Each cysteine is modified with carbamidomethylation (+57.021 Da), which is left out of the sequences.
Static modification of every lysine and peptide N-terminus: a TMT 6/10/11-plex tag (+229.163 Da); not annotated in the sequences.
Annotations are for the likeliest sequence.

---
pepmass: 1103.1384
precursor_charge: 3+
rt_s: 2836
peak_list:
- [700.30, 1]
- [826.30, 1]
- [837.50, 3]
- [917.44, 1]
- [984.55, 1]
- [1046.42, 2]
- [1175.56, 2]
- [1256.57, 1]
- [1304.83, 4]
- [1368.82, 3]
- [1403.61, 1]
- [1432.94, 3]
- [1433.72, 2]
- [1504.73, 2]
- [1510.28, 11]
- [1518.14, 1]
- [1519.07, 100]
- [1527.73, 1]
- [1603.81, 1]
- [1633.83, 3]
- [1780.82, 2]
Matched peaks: 837.50: y7 | 984.55: y8 | 1175.56: b8 | 1304.83: b20++ | 1368.82: b21++ | 1432.94: b22++ | 1504.73: b11 | 1519.07: b24++ | 1527.73: y13 | 1633.83: b12 | 1780.82: b13
Peptide: ENGEEEEEEEAEFGEEDLFHQQGDPR
Certainty: very strong, 99%
Modified residues: only the fixed ones | Calculated monoisotopic mass: 3306.3912 Da | Mass error: +0.7 ppm | Intensity explained: 85% | Protein match: Lamin-B2 (Lmnb2, P21619) | Protein's organism: Mus musculus | Neutral mass: 3306.393 Da

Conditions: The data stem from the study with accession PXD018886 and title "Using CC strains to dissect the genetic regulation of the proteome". The sample originates from Mus musculus. The sample: material: liver; strain: Collaborative Cross inbred strains (mixed); mixed: 10 Collaborative Cross mice of both sexes plus pooled reference channel. Proteolysis was carried out with trypsin. Note that the data were acquired on Orbitrap Fusion Lumos with CID fragmentation. The fragment scans are low resolution (about ±0.5 m/z).